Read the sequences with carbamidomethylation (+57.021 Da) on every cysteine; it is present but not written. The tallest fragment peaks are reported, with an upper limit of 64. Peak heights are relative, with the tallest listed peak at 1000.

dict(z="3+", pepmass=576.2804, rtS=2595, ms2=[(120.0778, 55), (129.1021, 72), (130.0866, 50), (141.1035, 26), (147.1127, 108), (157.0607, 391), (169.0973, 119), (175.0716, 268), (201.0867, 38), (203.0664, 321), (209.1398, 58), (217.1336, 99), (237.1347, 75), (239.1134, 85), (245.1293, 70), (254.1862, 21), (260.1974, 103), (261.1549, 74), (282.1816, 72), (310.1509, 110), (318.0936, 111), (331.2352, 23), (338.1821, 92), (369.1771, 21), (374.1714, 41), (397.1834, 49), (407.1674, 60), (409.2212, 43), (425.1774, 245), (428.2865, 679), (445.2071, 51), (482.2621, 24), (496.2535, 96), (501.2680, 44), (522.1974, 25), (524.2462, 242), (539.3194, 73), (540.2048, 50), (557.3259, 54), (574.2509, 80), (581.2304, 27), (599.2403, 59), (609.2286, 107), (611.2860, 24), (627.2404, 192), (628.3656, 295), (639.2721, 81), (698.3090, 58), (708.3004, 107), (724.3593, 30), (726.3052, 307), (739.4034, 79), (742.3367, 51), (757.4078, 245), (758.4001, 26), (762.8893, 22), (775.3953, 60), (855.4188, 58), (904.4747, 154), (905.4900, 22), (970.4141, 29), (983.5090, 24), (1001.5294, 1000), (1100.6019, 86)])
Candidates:
1) SDDATHVPFEAEPAIK	0.99
Formula: C76H115N19O27
Calculated mass: 1725.8210 Da
Share of listed intensity explained: 80%
Measured neutral mass: 1725.819 Da
Fragment matches:
- y9, 1001.5294
- y4, 428.2865
- b2, 203.0664
- b7, 726.3052
- y6, 628.3656
- a2, 175.0716
- int(DATH), 425.1774
- y7, 757.4078
- b6, 627.2404
- y8, 904.4747
- int(PA), 169.0973
- b3, 318.0936
- int(ATH), 310.1509
- y1, 147.1127
- b6-H2O, 609.2286
- b7-H2O, 708.3004
- y2, 260.1974
- int(PF-CO), 217.1336
- int(THV), 338.1821
- y10, 1100.6019
- int(TH), 239.1134
- int(PFEAE), 574.2509
- y7-H2O, 739.4034
- int(HV), 237.1347
- y5-H2O, 539.3194
- y1-H2O, 129.1021
- int(PAI), 282.1816
- int(PF), 245.1293
- a6, 599.2403
- a7, 698.3090
- int(HV-CO), 209.1398
- y5, 557.3259
- int(PFEA), 445.2071
- y1-NH3, 130.0866
- y9^2, 501.2680
- int(ATHV), 409.2212
- int(PFE), 374.1714
- int(EA), 201.0867
- int(PA-CO), 141.1035
- y9-H2O, 983.5090
- y3, 331.2352
- y14^2, 762.8893
- int(AEPA), 369.1771

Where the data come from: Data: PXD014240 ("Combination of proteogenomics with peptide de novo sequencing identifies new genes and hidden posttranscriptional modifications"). Sample: Sordaria macrospora. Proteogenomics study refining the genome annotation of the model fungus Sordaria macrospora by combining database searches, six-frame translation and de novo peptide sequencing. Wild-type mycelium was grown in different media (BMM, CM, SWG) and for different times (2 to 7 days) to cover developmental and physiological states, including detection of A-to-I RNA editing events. Sample details: strain: R19027 (wild type); genotype: wild type; genome: PRJNA391581; material: mycelium; time: 7 days; medium: BMM liquid medium; method: trypsin digestion, pH 8. The digesting enzyme was trypsin.